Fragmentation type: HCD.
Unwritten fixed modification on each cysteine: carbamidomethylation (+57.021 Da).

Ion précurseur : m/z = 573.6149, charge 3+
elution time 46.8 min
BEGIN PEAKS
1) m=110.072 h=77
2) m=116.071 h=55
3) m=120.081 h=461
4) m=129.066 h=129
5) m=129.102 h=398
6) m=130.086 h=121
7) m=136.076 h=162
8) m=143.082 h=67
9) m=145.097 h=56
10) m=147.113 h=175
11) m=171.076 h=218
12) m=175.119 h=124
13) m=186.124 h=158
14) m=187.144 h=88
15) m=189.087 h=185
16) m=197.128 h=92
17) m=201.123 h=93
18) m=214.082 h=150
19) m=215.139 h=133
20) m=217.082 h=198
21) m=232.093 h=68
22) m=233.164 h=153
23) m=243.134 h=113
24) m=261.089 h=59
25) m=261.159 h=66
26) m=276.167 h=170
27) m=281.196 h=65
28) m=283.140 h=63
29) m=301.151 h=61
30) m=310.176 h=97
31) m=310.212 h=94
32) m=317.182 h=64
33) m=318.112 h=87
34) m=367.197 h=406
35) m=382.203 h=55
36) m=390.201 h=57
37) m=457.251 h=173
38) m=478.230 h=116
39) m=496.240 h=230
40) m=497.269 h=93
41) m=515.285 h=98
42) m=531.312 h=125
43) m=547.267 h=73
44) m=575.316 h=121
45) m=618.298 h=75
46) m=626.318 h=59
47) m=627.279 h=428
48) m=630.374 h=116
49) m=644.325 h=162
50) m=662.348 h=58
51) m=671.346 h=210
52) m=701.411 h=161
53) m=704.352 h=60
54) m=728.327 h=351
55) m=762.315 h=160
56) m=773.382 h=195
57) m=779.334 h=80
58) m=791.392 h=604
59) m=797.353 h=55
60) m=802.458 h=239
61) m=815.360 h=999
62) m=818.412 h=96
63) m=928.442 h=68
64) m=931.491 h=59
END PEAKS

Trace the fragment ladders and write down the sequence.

With m/z 573.6149 and charge 3+, the precursor has a neutral mass of 1717.823 Da.

y series from the C-terminal end, starting value H2O + H+ (19.018):
y1 147.113: +128.095 = K
y2 310.176: +163.063 = Y
y3 367.197: +57.021 = G
y4 496.240: +129.043 = E
y5 627.279: +131.039 = M
y6 728.327: +101.048 = T
y7 815.360: +87.033 = S
y8 928.442: +113.082 = L/I
Final y -> MH+: 790.39 = an open gap

We read the b series from the N-terminus, starting from a proton (1.007):
b2 217.082: +216.075 = a gap that may be D + T, or E + S (this step gives no order)
b? 515.285: +298.203 = an open gap
b? 644.325: +129.040 = E
b? 791.392: +147.067 = F

So far the sequence reads (216.075 Da)(298.203 Da)EFLSTMEGYK, with masses in place of the unread parts. I and L are not distinguished.

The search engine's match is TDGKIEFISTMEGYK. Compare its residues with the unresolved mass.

216.075 Da is TD, whose residues add up to 216.075.
298.203 Da is GKI, whose residues add up to 298.200.
Total: 1717.823 Da calculated, 1717.823 Da from the precursor.

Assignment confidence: 0.99
Labelled peaks:
m/z 120.08: Imm-F
m/z 129.10: y1-H2O
m/z 130.09: y1-NH3
m/z 136.08: Imm-Y
m/z 147.11: y1
m/z 186.12: GK internal
m/z 189.09: a2
m/z 201.12: IS internal
m/z 215.14: IE-CO internal
m/z 217.08: b2
m/z 233.16: FI-CO internal
m/z 243.13: IE internal
m/z 261.09: ME internal
m/z 261.16: FI internal
m/z 301.15: DGK internal
m/z 310.18: y2
m/z 318.11: MEG internal
m/z 367.20: y3
m/z 390.20: IEF internal
m/z 478.23: y4-H2O
m/z 496.24: y4
m/z 497.27: b5-H2O
m/z 515.29: b5
m/z 626.32: b6-H2O
m/z 627.28: y5
m/z 644.33: b6
m/z 728.33: y6
m/z 773.38: b7-H2O
m/z 791.39: b7
m/z 797.35: y7-H2O
m/z 815.36: y7
m/z 928.44: y8